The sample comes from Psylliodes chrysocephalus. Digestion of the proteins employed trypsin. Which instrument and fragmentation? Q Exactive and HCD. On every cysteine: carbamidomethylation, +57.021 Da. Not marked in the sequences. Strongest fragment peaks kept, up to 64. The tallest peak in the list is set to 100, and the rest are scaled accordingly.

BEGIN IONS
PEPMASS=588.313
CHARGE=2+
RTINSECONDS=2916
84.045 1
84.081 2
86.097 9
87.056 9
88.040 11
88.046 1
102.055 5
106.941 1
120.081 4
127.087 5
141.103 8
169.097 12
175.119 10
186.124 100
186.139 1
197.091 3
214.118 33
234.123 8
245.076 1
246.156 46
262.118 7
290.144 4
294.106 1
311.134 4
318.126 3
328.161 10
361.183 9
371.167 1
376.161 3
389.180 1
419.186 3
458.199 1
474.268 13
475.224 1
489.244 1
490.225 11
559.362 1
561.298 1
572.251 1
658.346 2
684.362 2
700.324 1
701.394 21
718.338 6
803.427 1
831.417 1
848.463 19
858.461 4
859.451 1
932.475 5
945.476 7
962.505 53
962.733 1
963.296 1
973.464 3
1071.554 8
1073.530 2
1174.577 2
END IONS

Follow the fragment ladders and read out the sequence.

The precursor at m/z 588.313 with charge 2+ has a neutral mass of 1174.611 Da.

Series: y; read from: C-terminus; start: water plus a proton (19.018):
y1 175.119: +156.101 = R
y2 246.156: +71.037 = A
y3 361.183: +115.027 = D
y4 474.268: +113.085 = L/I
y6 701.394: +227.126 = maybe A + R, or L/I + N, or Q + V; order not shown
y7 848.463: +147.069 = F
y8 962.505: +114.042 = N
Last y ion to whole peptide (MH+): 213.11 = maybe G + R, or N + V; order not shown

In the b series, reading runs from the N-terminus and begins at a proton (1.007):
b2 214.118: +213.111 = maybe G + R, or N + V; order not shown
b3 328.161: +114.043 = N

Partial sequence: {213.111}NF{227.126}LDAR. L is written for L/I.

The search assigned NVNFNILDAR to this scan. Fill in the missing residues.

213.111 Da is NV, whose residues add up to 213.111.
227.126 Da is NI, whose residues add up to 227.127.
Its calculated mass is 1174.609 Da, and the precursor gives 1174.611.

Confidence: confident, 99%
Ions assigned: 175.119 y1, 246.156 y2, 361.183 y3, 474.268 y4, 701.394 y6, 848.463 y7, 962.505 y8, 214.118 b2, 328.161 b3, 684.362 y6-NH3, 945.476 y8-NH3, 197.091 b2-NH3, 311.134 b3-NH3, 458.199 b4-NH3, 572.251 b5-NH3, 87.056 a1, 186.124 a2, 234.123 internal NF-CO, 262.118 internal NF, 376.161 internal NFN, 489.244 internal NFNI, 86.097 imm. L/I, 88.040 imm. D, 120.081 imm. F
Apparently also in the isolation window: KLAFVEDELEVAEDR [z=3] - 290.144 y2, 419.186 y3, 490.225 y4, 559.362 b5, 718.338 y6, 803.427 b7, 831.417 y7, 932.475 b8